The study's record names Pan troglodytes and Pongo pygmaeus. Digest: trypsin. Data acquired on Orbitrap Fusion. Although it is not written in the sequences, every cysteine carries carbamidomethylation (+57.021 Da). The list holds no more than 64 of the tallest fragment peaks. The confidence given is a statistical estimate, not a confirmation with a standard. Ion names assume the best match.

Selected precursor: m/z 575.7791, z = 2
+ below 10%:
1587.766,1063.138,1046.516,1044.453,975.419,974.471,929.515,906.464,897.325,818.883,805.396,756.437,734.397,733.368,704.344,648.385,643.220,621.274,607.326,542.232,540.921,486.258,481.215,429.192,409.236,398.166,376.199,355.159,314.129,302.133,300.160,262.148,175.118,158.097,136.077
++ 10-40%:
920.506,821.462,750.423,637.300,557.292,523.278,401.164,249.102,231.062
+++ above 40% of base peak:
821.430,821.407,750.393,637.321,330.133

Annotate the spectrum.
175.118 y1, 262.148 y2, 637.300 y5, 750.393 y6, 821.430 y7, 920.506 y8, 231.062 b2, 330.133 b3, 401.164 b4, 733.368 y6-NH3, 302.133 a3

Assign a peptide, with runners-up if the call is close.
{"DDVALNNFSR": 0.99}

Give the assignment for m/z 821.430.
The m/z 821.430 peak is y7, meaning the last 7 residues (ALNNFSR), charge 1+.